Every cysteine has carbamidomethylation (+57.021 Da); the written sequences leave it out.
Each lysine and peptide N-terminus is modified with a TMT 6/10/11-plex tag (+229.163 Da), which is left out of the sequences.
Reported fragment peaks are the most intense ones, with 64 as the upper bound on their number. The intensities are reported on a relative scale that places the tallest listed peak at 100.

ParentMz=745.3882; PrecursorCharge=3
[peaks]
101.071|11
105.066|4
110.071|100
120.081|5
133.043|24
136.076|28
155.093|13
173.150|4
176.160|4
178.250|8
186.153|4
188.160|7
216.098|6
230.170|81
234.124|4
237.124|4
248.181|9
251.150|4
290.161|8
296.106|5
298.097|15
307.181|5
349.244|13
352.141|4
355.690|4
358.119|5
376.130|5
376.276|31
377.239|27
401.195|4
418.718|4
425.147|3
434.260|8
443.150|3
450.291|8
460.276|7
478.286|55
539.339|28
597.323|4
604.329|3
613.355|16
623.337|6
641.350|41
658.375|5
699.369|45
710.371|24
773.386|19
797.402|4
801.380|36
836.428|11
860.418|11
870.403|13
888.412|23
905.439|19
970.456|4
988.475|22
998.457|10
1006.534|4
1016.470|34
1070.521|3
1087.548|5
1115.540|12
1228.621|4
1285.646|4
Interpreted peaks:
101.07,immonium Q
110.07,immonium H
120.08,immonium F
133.04,immonium C(cam)
136.08,immonium Y
216.10,int(SQ)
230.17,cleaved tag
251.15,int(LH)
298.10,int(HC)
349.24,a1
358.12,int(CSQ-H2O)
376.13,int(CSQ)
376.28,y1
377.24,b1
418.72,y4 2+
425.15,int(TYC)
450.29,a2
460.28,b2-H2O
478.29,b2
539.34,y2
613.36,a3
623.34,b3-H2O
641.35,b3
699.37,y3
773.39,a4
797.40,y11 2+
801.38,b4
836.43,y4
860.42,a5
870.40,b5-H2O
888.41,b5
988.48,a6
998.46,b6-H2O
1006.53,y6
1016.47,b6
1087.55,a7
1115.54,b7
1228.62,b8
1285.65,b9
Candidate peptides:
1. FTYCSQVLGLHCYK (confidence 0.99)
Chemical formula: C96[13C]8H158N22[15N]2O26S2
Monoisotopic mass: 2233.1430 Da
Error: -0.1 ppm
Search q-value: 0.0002
Species: Homo sapiens
Neutral mass: 2233.143 Da
Order not shown by the fragments: none

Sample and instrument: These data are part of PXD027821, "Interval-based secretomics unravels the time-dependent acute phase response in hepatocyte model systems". Source organism: Homo sapiens. The study measures time-resolved protein secretion of the hepatocyte cell lines HepG2 and HepaRG after acute-phase stimulation with IL1b or IL6, using short serum-free collection windows over several days. It also tests ADAM and matrix metalloprotease inhibitors, such as TAPI-0, for their effect on cell surface shedding. Samples were multiplexed with TMT labels. Recorded for this sample: material: secretome (cell culture supernatant). Proteolytic enzyme: trypsin. Tandem mass spectra were obtained on Q Exactive.